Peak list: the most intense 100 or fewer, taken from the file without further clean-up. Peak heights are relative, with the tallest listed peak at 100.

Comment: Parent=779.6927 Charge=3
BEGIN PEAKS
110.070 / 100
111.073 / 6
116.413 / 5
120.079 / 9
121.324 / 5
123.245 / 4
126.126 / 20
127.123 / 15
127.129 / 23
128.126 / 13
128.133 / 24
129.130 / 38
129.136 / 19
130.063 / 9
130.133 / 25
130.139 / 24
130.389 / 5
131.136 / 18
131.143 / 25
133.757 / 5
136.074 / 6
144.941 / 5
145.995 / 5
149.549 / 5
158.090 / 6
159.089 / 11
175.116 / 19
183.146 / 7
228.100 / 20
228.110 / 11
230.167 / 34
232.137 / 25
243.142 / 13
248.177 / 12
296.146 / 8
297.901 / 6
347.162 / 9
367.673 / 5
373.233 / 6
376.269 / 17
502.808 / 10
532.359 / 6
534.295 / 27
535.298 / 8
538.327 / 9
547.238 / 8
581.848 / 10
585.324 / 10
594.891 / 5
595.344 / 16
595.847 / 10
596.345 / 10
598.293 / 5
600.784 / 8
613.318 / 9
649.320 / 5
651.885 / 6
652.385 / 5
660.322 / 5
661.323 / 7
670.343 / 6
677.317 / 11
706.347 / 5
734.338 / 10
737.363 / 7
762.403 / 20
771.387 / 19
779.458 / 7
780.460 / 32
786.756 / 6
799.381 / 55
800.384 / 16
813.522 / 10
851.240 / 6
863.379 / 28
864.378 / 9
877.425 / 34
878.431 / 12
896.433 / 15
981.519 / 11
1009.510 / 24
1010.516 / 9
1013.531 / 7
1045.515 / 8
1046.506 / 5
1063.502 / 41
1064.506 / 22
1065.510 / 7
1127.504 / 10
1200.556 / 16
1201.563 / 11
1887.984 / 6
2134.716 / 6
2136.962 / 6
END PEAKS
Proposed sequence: (tmt)-M(ox)NWGEPIHWDLDM(ox)YIR, good, 90%
Calculated mass: 2336.0921 Da | Precursor mass error: -15.3 ppm | Intensity explained: 65% | Stretches of unproven order: M1-W3, P6-H8, W9-D12, M13-I15
Fragment ions: {"110.070": "immonium H", "111.073": "immonium H 13C", "126.126": "reporter ion", "127.123": "reporter ion", "127.129": "reporter ion", "128.126": "reporter ion", "128.133": "reporter ion", "129.130": "reporter ion", "129.136": "reporter ion", "130.133": "reporter ion", "130.139": "reporter ion", "131.136": "reporter ion", "131.143": "reporter ion", "136.074": "immonium Y", "158.090": "y1-NH3", "159.089": "immonium W", "175.116": "y1", "230.167": "intact tag", "534.295": "y4-CH4SO", "535.298": "y4-CH4SO 13C", "598.293": "y4", "613.318": "b3-CH4SO", "649.320": "a3", "670.343": "b4-CH4SO", "677.317": "b3", "706.347": "a4", "734.338": "b4", "762.403": "y6-CH4SO", "799.381": "b5-CH4SO", "800.384": "b5-CH4SO 13C", "863.379": "b5", "864.378": "b5 13C", "877.425": "y7-CH4SO", "878.431": "y7-CH4SO 13C", "896.433": "b6-CH4SO", "1009.510": "b7-CH4SO", "1010.516": "b7-CH4SO 13C", "1063.502": "y8-CH4SO", "1064.506": "y8-CH4SO 13C", "1065.510": "y8-CH4SO 13C2", "1127.504": "y8", "1200.556": "y9-CH4SO", "1201.563": "y9-CH4SO 13C"}

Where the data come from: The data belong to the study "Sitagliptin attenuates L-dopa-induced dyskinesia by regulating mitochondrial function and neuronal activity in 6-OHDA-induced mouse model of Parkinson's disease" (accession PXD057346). The sample material stems from Mus musculus. Sample conditions: run type: fraction series; material: striatum; mixed conditions: vehicle + L-dopa and sitagliptin + L-dopa; fraction: fraction 09. Protease for the digest: trypsin. MS/MS on Orbitrap Exploris 240, fragmentation by HCD.